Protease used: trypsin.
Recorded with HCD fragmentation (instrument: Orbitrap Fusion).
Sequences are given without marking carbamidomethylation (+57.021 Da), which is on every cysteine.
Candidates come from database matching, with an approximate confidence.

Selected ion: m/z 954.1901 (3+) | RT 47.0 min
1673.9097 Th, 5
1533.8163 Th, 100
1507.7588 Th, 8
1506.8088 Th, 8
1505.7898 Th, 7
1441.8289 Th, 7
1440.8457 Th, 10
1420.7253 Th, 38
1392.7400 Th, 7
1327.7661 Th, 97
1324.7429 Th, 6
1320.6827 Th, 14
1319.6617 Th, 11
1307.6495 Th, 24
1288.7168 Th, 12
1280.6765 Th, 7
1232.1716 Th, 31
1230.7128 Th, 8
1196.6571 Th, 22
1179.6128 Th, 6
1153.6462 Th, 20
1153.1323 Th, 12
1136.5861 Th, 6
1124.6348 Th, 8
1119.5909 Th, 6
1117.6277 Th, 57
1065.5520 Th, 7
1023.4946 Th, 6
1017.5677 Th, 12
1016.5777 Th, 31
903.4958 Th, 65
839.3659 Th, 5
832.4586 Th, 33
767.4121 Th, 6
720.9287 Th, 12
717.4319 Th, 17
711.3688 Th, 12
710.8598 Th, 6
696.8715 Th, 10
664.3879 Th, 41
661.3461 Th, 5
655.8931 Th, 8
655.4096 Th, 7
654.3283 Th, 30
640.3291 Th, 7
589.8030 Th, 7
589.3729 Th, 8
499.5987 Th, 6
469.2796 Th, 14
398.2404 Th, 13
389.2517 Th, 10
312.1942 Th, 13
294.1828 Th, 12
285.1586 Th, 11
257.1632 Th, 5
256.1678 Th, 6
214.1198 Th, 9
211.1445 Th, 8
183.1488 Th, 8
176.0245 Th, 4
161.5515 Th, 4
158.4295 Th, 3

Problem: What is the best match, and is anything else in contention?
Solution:
  AAAALASGFFDREILPITLADQTVLTR, probability 99%

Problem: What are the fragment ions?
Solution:
* 389.25 = y3
* 589.37 = y5
* 717.43 = y6
* 832.46 = y7
* 903.50 = y8
* 1016.58 = y9
* 1117.63 = y10
* 1230.71 = y11
* 1327.77 = y12
* 664.39 = y12++
* 1440.85 = y13
* 720.93 = y13++
* 1124.63 = y19++
* 1153.13 = y20++
* 1196.66 = y21++
* 1232.17 = y22++
* 1288.72 = y23++
* 214.12 = b3
* 285.16 = b4
* 398.24 = b5
* 469.28 = b6
* 589.80 = b12++
* 1307.65 = b13
* 654.33 = b13++
* 1420.73 = b14
* 710.86 = b14++
* 1533.82 = b15
* 767.41 = b15++
* 257.16 = a4
* 1392.74 = a14
* 183.15 = int LP-CO
* 211.14 = int LP
* 256.17 = int AAL
* 294.18 = int PIT-H2O
* 312.19 = int PIT

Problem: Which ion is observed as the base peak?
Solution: At m/z 1533.8163: b15, corresponding to the first 15 residues (AAAALASGFFDREIL), charge 1+.

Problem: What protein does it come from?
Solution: Beta-ketoadipyl-CoA thiolase (pcaF2, A0A0D8FSY7), residues 183 to 209.